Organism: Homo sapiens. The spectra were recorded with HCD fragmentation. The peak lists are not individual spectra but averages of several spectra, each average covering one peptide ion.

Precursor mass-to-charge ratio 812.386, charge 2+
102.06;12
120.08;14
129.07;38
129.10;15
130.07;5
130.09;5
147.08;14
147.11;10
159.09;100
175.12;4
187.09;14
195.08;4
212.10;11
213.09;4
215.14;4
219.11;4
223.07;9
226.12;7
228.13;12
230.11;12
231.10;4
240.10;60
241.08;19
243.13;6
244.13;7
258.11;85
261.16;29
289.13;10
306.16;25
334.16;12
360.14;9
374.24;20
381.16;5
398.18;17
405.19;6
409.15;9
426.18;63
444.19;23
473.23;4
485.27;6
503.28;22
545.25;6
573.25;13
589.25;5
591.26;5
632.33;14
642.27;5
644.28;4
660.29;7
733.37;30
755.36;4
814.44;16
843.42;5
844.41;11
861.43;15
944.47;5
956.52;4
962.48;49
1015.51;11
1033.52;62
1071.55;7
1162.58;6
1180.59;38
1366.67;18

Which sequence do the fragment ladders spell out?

The precursor sits at m/z 812.386 with charge 2+, so the neutral mass is 1622.757 Da.

Reading the y ions from the C-terminus, with water plus a proton (19.018) as the start:
y1 147.11: +128.09 = K
y2 261.16: +114.05 = N
y3 374.24: +113.08 = L/I
y4 503.28: +129.04 = E
y5 632.33: +129.05 = E
y6 733.37: +101.04 = T
y7 861.43: +128.06 = Q
y8 962.48: +101.05 = T
y9 1033.52: +71.04 = A
y10 1180.59: +147.07 = F
y11 1366.67: +186.08 = W
Subtract the last y ion from the whole peptide (MH+): 257.09 = a gap that fits E + Q (order open)

In the b series, reading runs from the N-terminus and begins at a proton (1.007):
b2 258.11: +257.10 = a gap that fits A + W, or E + Q (order open)
b3 444.19: +186.08 = W
b4 591.26: +147.07 = F

Reading, N- to C-terminus: <gap 257.10>WFATQTEELNK (unresolved stretches are given as masses). Read L as L or I.

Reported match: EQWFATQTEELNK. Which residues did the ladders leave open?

- EQ: calculated 257.101, observed 257.10
Whole peptide: calculated 1622.758 Da, measured 1622.757.

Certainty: 99%
Peak labels:
m/z 147.11: y1
m/z 261.16: y2
m/z 374.24: y3
m/z 503.28: y4
m/z 632.33: y5
m/z 733.37: y6
m/z 861.43: y7
m/z 962.48: y8
m/z 1033.52: y9
m/z 1180.59: y10
m/z 1366.67: y11
m/z 258.11: b2
m/z 444.19: b3
m/z 591.26: b4
m/z 129.10: y1-H2O
m/z 130.09: y1-NH3
m/z 244.13: y2-NH3
m/z 485.27: y4-H2O
m/z 843.42: y7-H2O
m/z 844.41: y7-NH3
m/z 944.47: y8-H2O
m/z 1015.51: y9-H2O
m/z 1162.58: y10-H2O
m/z 240.10: b2-H2O
m/z 241.08: b2-NH3
m/z 426.18: b3-H2O
m/z 573.25: b4-H2O
m/z 644.28: b5-H2O
m/z 102.06: a1
m/z 230.11: a2
m/z 213.09: TE-H2O internal
m/z 215.14: EL-CO internal
m/z 219.11: FA internal
m/z 228.13: LN internal
m/z 231.10: TE internal
m/z 243.13: EL internal
m/z 306.16: WF-CO internal
m/z 334.16: WF internal
m/z 360.14: TEE internal
m/z 405.19: WFA internal
m/z 473.23: TEEL internal
m/z 120.08: F immonium
m/z 159.09: W immonium